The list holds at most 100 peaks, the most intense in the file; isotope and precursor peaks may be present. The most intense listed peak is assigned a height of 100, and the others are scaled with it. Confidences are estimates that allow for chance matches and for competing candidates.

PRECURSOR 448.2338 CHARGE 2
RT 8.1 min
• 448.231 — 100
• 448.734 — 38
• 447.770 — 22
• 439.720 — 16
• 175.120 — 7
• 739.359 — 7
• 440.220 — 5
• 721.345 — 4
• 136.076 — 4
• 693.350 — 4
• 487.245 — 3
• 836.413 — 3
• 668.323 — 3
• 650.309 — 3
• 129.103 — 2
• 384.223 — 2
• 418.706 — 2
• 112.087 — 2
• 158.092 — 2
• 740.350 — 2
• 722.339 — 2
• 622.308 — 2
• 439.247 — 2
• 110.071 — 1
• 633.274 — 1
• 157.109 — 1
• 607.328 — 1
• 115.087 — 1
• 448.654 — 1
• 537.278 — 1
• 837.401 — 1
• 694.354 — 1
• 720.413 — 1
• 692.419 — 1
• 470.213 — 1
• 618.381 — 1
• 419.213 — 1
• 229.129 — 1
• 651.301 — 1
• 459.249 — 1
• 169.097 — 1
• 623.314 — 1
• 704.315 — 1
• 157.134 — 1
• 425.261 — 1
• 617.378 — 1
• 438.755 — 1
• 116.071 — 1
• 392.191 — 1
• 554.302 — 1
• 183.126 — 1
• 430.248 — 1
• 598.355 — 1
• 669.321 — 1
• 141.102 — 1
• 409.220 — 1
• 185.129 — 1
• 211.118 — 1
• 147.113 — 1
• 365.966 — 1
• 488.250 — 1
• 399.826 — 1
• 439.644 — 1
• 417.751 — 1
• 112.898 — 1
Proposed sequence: RAMQYAR, 0.99
Modifications: none; Precursor error: +4.1 ppm; Share of listed intensity explained: 77%; Backbone bonds with an ion: 6 of 6; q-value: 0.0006; Residues the ladder does not order: none
Matched peaks:
* 448.231 = p(2+)
* 448.734 = p(2+) M+1
* 439.720 = p-17(2+)
* 175.120 = y(1)
* 739.359 = y(6)
* 440.220 = p-17(2+) M+1
* 721.345 = b(6)
* 136.076 = Imm-Y
* 693.350 = a(6)
* 487.245 = b(4)
* 668.323 = y(5)
* 650.309 = b(5)
* 112.087 = Imm-R-17
* 158.092 = y(1)-17
* 157.109 = y(1)-18
* 537.278 = y(4)
* 694.354 = a(6) M+1
* 470.213 = b(4)-17
* 229.129 = y(2)-17
* 459.249 = a(4)
* 704.315 = b(6)-17
* 392.191 = y(3)-17
* 669.321 = y(5) M+1
* 409.220 = y(3)
* 211.118 = b(2)-17
* 488.250 = b(4) M+1

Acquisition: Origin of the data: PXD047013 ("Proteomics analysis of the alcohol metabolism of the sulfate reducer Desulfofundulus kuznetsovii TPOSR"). The sample derives from Desulfofundulus sp. TPOSR. Recorded for this sample: strain: TPOSR (DSM 110707); genome: GCF_011393055.1; material: cells; treatment: lactate (20 mM) as electron donor; time: mid-exponential phase. Protease: trypsin. Measured on Orbitrap Exploris 480 (HCD).